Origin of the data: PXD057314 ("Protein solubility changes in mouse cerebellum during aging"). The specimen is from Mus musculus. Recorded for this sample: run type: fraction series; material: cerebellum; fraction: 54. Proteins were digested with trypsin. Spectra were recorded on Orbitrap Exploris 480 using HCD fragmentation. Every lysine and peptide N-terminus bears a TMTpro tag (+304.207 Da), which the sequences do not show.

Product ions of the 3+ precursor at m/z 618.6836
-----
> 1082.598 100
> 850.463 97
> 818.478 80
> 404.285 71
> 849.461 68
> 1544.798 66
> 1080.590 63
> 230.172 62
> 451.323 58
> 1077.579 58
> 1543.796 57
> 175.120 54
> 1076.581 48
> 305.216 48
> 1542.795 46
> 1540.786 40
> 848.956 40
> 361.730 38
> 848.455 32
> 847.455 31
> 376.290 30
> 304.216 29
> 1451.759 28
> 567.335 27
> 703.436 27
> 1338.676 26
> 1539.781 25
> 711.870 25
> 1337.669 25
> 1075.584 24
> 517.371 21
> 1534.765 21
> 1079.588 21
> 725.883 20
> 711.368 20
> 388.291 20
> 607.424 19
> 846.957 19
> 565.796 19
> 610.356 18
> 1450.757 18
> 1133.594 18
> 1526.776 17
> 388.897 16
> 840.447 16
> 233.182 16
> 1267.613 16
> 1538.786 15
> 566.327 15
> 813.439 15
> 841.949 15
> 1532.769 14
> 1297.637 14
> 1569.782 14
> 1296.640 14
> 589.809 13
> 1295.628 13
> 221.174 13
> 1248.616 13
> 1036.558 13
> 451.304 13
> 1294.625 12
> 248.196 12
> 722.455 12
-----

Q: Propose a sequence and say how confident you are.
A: {"VIGENAEDDRK": "99%"}

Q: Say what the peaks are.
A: 304.216 (y2^2); 305.216 (whole tag); 361.730 (y3^2); 376.290 (a1); 404.285 (b1); 451.323 (y1); 517.371 (b2); 607.424 (y2); 703.436 (b4); 722.455 (y3); 725.883 (y10^2); 1133.594 (y7-H2O); 1337.669 (y9); 1338.676 (y9 isotope); 1450.757 (y10); 1451.759 (y10 isotope)

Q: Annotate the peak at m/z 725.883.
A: The peak at m/z 725.883 is assigned to y10^2, which represents the last 10 residues (IGENAEDDRK), charge 2+.

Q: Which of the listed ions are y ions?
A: y1, y2, y3, y9 and y10.